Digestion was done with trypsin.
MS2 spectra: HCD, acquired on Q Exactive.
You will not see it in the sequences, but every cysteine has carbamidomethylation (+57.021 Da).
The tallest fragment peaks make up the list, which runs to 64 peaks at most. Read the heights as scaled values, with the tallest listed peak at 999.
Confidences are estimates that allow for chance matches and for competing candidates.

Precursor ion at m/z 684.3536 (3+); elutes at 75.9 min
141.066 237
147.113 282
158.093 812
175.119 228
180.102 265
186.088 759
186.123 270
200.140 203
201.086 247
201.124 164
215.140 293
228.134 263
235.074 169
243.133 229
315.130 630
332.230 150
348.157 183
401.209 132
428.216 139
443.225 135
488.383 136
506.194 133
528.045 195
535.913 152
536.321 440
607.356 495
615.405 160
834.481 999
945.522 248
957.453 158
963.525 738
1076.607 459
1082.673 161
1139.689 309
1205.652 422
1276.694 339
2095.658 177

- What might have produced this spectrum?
  * NAELM(+15.99)SLAEIEGGIAGFGKK	99%

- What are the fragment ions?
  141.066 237 ?
147.113 282 y1
158.093 812 a2
175.119 228 ?
180.102 265 ?
186.088 759 b2
186.123 270 GK internal
200.140 203 ?
201.086 247 AE internal
201.124 164 SL internal
215.140 293 EL-CO internal
228.134 263 GGI internal
235.074 169 M(+15.99)S internal
243.133 229 EL internal
315.130 630 b3
332.230 150 y3
348.157 183 LM(+15.99)S internal
401.209 132 ?
428.216 139 b4
443.225 135 ?
488.383 136 ?
506.194 133 ?
528.045 195 ?
535.913 152 ?
536.321 440 y5
607.356 495 y6
615.405 160 ?
834.481 999 y9
945.522 248 y10-H2O
957.453 158 ?
963.525 738 y10
1076.607 459 y11
1082.673 161 ?
1139.689 309 ?
1205.652 422 y12
1276.694 339 y13
2095.658 177 ?

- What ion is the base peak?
  Assignment for m/z 834.481: y9, i.e. the last 9 residues (GGIAGFGKK), charge 1+.

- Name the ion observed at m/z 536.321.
  It is y5 at m/z 536.321: the last 5 residues (GFGKK), charge 1+.